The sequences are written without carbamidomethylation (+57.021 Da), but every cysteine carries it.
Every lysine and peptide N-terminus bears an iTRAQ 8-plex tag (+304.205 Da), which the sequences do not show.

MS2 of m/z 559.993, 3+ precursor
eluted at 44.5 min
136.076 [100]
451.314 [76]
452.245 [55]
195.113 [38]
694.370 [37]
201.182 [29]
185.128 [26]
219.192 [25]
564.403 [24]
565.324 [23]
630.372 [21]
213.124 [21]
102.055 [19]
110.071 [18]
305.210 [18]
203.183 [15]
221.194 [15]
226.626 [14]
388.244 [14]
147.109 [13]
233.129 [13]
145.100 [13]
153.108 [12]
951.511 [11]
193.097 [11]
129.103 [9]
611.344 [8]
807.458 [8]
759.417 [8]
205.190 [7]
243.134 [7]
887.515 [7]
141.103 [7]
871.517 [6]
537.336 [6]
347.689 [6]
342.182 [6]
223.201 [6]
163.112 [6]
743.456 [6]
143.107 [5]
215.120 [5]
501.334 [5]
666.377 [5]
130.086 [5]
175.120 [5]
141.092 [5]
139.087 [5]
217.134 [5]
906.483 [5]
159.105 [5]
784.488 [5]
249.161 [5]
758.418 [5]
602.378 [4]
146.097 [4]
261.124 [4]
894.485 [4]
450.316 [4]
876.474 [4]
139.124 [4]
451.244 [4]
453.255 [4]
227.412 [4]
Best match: M(ox)LELSGYLK (confidence 0.99)
Theoretical neutral mass: 1676.9633 Da | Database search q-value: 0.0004 | Neutral mass: 1676.957 Da
Explained peaks: 102.055 is E immonium, 136.076 is Y immonium, 243.134 is int LE, 305.210 is cleaved tag, 451.314 is y1, 452.245 is b1, 501.334 is b2-CH4SO, 537.336 is a2, 564.403 is y2, 565.324 is b2, 630.372 is b3-CH4SO, 666.377 is a3, 694.370 is b3, 743.456 is b4-CH4SO, 784.488 is y4, 807.458 is b4, 871.517 is y5, 876.474 is b5-H2O, 887.515 is b6-CH4SO, 894.485 is b5, 951.511 is b6

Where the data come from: The biological material was derived from Capra hircus. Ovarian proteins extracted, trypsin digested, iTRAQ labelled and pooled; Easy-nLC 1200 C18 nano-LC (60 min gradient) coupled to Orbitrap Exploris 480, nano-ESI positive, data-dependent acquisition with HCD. Sample conditions: strain: Anhui white goat; material: ovary; itraq mix: prepubertal and pubertal ovaries. The proteins underwent trypsin digestion.